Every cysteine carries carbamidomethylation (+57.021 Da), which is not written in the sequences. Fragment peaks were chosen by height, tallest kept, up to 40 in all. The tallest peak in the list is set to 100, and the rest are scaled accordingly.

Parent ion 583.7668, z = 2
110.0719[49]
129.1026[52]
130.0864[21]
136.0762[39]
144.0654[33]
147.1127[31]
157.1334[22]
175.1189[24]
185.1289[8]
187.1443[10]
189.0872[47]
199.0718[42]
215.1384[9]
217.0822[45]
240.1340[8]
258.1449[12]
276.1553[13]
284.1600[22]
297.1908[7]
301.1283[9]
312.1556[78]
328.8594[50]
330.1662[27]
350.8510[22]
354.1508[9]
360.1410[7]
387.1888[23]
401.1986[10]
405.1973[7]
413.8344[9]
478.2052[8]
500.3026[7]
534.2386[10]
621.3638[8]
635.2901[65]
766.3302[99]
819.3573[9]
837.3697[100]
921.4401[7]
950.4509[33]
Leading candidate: N[Deamidated]TLAMTEEEK (99%)
Modifications: deamidation on N1; Molecular formula: C47H79N11O21S; Monoisotopic mass: 1165.5173 Da; Error: +1.5 ppm; Explained intensity: 72%; Bonds covered: 8 of 9; Protein's organism: Homo sapiens; Order not shown by the fragments: N1-T2
Assigned peaks: 129.10: y1-H2O, 130.09: y1-NH3, 147.11: y1, 157.13: internal LA-CO, 185.13: internal LA, 187.14: internal TL-CO, 189.09: a2, 199.07: b2-H2O, 215.14: internal TL, 217.08: b2, 258.14: y2-H2O, 276.16: y2, 312.16: b3-H2O, 330.17: b3, 360.14: internal TEE, 387.19: y3-H2O, 401.20: b4, 405.20: y3, 534.24: y4, 635.29: y5, 766.33: y6, 819.36: y7-H2O, 837.37: y7, 950.45: y8

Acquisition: The sample analysed here came from Homo sapiens. Which fragmentation method? HCD.